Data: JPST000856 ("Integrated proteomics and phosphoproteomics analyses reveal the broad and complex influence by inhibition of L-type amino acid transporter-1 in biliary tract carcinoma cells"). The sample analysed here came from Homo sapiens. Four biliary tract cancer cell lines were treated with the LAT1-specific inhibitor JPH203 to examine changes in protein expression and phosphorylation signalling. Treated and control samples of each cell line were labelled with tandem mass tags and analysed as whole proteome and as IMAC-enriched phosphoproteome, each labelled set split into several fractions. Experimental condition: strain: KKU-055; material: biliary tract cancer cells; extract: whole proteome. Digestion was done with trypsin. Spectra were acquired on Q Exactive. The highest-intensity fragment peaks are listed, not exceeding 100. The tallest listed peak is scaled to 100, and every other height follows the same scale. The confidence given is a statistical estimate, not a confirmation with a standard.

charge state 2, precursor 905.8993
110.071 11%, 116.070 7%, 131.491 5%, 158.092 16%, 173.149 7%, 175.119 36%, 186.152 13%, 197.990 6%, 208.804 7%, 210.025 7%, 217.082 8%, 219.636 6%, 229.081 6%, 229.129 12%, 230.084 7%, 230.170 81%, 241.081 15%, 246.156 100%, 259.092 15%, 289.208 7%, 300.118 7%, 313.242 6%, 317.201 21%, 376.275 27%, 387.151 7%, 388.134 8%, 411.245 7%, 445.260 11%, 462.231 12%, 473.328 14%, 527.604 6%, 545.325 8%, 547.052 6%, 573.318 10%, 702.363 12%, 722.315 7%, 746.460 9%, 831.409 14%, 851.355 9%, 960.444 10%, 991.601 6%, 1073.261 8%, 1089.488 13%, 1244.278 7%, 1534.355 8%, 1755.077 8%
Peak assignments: {"y1 +R": 175.119, "y2 +A": 246.156, "y4 +TD": 462.231, "y6 +ME": 722.315, "y7 +E": 851.355, "b1 +(+229.16)-S": 317.201, "b2 +Q": 445.260, "b3 +Q": 573.318, "b4 +E": 702.363, "b5 +E": 831.409, "b6 +E": 960.444, "b7 +E": 1089.488, "y1-NH3": 158.092, "y2-NH3": 229.129, "a1": 289.208, "a3": 545.325, "int TD": 217.082, "int EE-H2O": 241.081, "int EE": 259.092, "int QEE": 387.151, "int EEE": 388.134, "cleaved tag": 230.170}
First choice: (+229.16)-SQQEEEEMETDAR [99%]
Modified residues: a TMT 6/10/11-plex tag on the N-terminus
Chemical formula: C68[13C]4H116N19[15N]O32S
Monoisotopic mass: 1809.7890 Da
Share of listed intensity explained: 69%
Backbone bonds with an ion: 10 of 12
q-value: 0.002
Source protein: Splicing factor 3B subunit 2 (SF3B2, Q13435)
Species: Homo sapiens
Neutral mass: 1809.784 Da
Order not fixed by the main ion series: M8-E9, T10-D11